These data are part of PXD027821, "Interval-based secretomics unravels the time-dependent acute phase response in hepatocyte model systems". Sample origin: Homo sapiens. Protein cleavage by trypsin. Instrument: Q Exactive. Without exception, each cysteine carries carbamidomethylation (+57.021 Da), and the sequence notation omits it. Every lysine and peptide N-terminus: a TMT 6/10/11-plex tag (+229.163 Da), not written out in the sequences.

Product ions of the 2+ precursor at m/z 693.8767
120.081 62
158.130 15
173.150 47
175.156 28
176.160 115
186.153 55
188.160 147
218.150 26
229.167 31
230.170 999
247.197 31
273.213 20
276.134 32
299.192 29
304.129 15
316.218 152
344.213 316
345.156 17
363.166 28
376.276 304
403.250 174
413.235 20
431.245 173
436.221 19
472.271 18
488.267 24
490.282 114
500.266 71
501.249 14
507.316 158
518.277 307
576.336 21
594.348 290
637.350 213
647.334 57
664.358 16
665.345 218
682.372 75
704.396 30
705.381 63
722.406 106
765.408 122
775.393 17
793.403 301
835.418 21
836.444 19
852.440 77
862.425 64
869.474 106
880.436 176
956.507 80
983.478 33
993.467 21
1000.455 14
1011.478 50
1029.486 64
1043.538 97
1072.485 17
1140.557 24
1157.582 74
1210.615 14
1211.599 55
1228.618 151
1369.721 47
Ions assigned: 376.276 (y1) | 507.316 (y2) | 594.348 (y3) | 722.406 (y4) | 869.474 (y5) | 956.507 (y6) | 1043.538 (y7) | 344.213 (b1) | 431.245 (b2) | 518.277 (b3) | 665.345 (b4) | 793.403 (b5) | 880.436 (b6) | 1011.478 (b7) | 576.336 (y3-H2O) | 704.396 (y4-H2O) | 705.381 (y4-NH3) | 852.440 (y5-NH3) | 413.235 (b2-H2O) | 500.266 (b3-H2O) | 501.249 (b3-NH3) | 647.334 (b4-H2O) | 775.393 (b5-H2O) | 862.425 (b6-H2O) | 993.467 (b7-H2O) | 316.218 (a1) | 403.250 (a2) | 490.282 (a3) | 637.350 (a4) | 765.408 (a5) | 983.478 (a7) | 276.134 (FQ internal) | 345.156 (SFQ-H2O internal) | 363.166 (SFQ internal) | 120.081 (immonium F) | 230.170 (intact tag)
Peptide: NSSFQSMK
Probability correct: 0.99
Runners-up: none in contention
Mods: only the fixed ones
Error: +0.7 ppm
Bond coverage: 7 of 7
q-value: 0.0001
Protein: Sulfotransferase 2A1 (SULT2A1, Q06520)
Species: Homo sapiens